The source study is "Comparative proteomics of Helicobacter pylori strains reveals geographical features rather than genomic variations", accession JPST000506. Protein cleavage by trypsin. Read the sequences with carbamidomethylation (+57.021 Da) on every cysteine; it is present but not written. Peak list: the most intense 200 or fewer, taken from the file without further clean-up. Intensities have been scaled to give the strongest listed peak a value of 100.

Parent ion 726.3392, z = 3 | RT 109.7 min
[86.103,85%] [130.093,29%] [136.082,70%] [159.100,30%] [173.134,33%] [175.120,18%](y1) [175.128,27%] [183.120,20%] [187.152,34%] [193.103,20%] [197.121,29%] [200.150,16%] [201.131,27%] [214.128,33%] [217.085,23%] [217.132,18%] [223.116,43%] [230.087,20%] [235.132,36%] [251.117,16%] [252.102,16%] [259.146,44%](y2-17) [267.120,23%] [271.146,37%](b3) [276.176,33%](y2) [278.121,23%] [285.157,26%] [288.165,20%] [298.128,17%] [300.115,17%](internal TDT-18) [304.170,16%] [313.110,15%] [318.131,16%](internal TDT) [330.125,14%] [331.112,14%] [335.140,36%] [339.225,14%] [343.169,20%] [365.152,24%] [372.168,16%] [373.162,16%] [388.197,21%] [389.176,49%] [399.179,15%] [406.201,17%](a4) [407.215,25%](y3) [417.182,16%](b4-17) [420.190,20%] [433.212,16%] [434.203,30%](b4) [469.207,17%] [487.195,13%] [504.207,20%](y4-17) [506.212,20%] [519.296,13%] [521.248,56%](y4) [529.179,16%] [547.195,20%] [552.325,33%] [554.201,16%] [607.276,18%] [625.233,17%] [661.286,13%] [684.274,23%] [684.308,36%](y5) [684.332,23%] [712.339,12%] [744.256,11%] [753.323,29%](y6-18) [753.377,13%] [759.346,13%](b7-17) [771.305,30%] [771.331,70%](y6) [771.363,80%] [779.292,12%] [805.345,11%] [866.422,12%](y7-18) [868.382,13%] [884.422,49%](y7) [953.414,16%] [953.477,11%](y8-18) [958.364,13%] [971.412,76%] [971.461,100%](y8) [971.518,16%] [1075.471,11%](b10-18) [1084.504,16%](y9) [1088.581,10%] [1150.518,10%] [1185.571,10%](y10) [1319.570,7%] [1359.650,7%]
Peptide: VNGYINDTDTISLSYNMTR (confidence 0.80); or VNGYINETDSISLSYNMTR (confidence 0.15)